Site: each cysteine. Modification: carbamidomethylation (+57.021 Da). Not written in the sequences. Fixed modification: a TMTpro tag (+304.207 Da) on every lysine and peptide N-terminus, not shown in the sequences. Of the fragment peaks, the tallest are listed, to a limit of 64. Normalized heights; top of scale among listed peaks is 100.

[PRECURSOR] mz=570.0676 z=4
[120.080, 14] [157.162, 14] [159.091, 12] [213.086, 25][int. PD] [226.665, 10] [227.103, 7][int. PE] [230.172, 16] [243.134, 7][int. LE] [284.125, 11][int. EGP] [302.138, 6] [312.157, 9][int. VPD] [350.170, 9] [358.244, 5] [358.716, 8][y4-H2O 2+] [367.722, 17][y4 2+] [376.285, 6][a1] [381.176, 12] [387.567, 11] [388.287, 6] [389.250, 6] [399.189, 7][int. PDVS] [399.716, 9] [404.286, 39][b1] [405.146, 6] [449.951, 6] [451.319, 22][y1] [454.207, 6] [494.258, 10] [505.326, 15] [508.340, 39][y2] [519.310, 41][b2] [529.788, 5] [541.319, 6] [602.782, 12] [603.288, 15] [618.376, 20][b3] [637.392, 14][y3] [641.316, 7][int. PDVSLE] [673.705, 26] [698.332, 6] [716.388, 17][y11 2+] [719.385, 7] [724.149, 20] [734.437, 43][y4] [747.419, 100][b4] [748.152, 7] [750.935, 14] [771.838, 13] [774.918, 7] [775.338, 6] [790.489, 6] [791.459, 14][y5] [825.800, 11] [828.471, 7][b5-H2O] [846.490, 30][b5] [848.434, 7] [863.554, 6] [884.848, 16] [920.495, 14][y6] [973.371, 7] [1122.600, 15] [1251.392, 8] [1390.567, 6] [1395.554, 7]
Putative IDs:
#1 VDVEVPDVSLEGPEGK	firm, 99%
Formula: C88[13C]14H167N19[15N]4O34; Theoretical neutral mass: 2276.2397 Da; Explained intensity: 55%; Bond coverage: 11 of 15; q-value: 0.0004; Protein: Neuroblast differentiation-associated protein AHNAK (AHNAK, Q09666); Neutral mass: 2276.241 Da

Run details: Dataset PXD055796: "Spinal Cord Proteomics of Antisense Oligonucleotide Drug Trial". The sample comes from Homo sapiens. Recorded for this sample: run type: fraction series; material: spinal cord tissue; extract: high-pH reversed-phase peptide fraction; fraction: 60. Proteins were cut into peptides with trypsin. Instrument and fragmentation method: Orbitrap Astral, HCD.